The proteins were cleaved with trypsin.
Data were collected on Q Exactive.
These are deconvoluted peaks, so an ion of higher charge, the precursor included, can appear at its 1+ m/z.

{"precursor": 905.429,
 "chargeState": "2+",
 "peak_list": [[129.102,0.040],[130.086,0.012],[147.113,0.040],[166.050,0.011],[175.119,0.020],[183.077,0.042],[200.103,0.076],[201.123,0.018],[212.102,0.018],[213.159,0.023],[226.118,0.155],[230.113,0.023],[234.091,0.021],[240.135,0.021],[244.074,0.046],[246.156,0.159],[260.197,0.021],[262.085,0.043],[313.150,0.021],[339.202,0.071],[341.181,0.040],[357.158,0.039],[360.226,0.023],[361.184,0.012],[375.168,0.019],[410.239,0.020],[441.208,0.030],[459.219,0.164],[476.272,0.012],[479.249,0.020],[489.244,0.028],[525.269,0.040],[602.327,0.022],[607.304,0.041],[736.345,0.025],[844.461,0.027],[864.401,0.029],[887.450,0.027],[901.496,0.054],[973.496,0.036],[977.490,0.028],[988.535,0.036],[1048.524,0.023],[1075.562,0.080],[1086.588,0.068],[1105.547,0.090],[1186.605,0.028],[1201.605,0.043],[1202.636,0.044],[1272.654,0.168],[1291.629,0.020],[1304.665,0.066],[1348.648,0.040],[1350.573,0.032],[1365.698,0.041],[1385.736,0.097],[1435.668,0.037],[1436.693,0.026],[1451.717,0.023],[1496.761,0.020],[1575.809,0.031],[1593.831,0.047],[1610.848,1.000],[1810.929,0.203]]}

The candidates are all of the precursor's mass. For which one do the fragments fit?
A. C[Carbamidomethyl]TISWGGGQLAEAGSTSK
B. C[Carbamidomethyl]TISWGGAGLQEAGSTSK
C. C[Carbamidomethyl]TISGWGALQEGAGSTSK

Answer: C, C[Carbamidomethyl]TISGWGALQEGAGSTSK.

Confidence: 0.99
Identified fragments:
147.11	y1
479.25	y5
607.30	y7
736.35	y8
864.40	y9
977.49	y10
489.24	y10²⁺
1048.52	y11
1105.55	y12
1291.63	y13
1348.65	y14
1435.67	y15
262.09	b2
375.17	b3
129.10	y1-H2O
130.09	y1-NH3
244.07	b2-H2O
357.16	b3-H2O
234.09	a2